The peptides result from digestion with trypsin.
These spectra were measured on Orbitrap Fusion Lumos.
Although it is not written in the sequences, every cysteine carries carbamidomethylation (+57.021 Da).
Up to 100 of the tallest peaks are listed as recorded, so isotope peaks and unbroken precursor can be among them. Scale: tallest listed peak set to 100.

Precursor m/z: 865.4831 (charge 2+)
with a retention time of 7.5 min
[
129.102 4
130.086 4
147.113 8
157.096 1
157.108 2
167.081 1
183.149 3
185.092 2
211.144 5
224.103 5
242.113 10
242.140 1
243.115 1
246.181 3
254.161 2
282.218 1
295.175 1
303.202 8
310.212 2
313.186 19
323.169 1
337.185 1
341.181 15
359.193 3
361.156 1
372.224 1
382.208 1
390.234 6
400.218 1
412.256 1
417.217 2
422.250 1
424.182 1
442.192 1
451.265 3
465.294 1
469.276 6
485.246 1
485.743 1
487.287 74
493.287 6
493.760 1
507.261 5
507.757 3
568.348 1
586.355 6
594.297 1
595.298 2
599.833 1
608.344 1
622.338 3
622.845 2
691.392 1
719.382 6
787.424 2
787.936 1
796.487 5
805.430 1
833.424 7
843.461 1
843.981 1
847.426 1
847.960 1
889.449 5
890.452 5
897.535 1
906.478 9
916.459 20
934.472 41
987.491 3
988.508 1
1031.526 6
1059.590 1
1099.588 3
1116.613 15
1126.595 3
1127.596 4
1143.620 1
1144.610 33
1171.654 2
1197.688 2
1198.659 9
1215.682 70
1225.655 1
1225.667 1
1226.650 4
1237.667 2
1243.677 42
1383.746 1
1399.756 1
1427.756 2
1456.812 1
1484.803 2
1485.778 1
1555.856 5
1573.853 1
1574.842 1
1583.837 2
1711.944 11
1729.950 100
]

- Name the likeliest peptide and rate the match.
  RPPAAPENTPLVPSGVK
Est. probability: 0.99

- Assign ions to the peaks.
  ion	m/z
y1-H2O	129.102
y1-NH3	130.086
y1	147.113
internal GV	157.096
internal PS-H2O	167.081
internal PL-CO	183.149
internal PS	185.092
internal PL	211.144
internal PSG-H2O	224.103
internal PSG	242.113
internal PSG isotope	243.115
y2	246.181
b2	254.161
y3	303.202
internal PLV	310.212
internal PPAA	337.185
internal VPSG	341.181
y4-H2O	372.224
y4	390.234
b8++	417.217
b4	422.250
internal PENT	442.192
a5	465.294
y5-H2O	469.276
y5	487.287
b5	493.287
b10-H2O++	507.261
y6-H2O	568.348
y6	586.355
b12++	622.338
b12++ isotope	622.845
a7	691.392
b7	719.382
y16++	787.424
y8	796.487
a8	805.430
b8	833.424
y9	897.535
a9	906.478
b9-H2O	916.459
b9	934.472
b10	1031.526
a11	1116.613
b11-H2O	1126.595
b11-H2O isotope	1127.596
b11	1144.610
a12	1215.682
b12-H2O	1225.667
b12-NH3	1226.650
y12	1237.667
b12	1243.677
b14	1427.756
y16-H2O	1555.856
y16	1573.853
b16	1583.837
precursor	1729.950

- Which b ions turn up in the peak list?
  b2, b4, b5, b7, b8, b9, b10, b11, b12, b14 and b16.

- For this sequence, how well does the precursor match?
  The m/z should be 865.4834 in theory, so the error is -0.4 ppm.

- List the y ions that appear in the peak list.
  y1, y2, y3, y4, y5, y6, y8, y9, y12 and y16.

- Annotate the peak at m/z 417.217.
  m/z 417.217, ion b8++, the first 8 residues (RPPAAPEN), charge 2+.